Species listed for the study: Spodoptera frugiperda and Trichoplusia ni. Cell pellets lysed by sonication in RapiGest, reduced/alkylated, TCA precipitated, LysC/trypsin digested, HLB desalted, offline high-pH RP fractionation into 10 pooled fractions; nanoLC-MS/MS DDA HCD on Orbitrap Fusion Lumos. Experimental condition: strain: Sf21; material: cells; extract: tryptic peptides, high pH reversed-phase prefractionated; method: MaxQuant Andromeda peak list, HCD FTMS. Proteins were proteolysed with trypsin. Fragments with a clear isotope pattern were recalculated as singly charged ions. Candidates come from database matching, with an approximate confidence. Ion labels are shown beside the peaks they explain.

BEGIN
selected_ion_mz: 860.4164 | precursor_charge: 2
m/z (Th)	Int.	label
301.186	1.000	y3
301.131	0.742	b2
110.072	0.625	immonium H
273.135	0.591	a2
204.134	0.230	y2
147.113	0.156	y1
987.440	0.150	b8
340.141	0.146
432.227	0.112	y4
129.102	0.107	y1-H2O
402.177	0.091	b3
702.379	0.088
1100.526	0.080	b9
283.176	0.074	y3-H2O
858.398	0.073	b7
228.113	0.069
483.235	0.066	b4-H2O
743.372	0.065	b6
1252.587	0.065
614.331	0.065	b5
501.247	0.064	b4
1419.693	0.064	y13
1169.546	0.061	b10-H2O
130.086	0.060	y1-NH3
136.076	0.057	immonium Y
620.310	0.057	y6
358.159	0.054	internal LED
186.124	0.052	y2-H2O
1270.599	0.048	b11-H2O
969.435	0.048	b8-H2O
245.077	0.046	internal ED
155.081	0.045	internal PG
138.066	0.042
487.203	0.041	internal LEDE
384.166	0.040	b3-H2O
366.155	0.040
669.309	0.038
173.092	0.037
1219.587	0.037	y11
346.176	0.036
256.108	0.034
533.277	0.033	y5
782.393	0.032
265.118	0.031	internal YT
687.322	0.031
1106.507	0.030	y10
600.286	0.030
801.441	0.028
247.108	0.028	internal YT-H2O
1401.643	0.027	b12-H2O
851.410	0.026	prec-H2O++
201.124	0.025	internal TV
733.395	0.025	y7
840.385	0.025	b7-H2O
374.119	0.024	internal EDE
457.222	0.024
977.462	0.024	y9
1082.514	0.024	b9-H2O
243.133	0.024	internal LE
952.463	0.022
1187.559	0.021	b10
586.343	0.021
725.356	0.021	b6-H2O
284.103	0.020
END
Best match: HYTVLEDELSTMPGK
Confidence in the match: high, 99%
Modifications: none; Precursor error: -0.2 ppm; Bond coverage: 13 of 14; Observed mass: 1718.818 Da; Residues whose order the peaks leave open: H1-Y2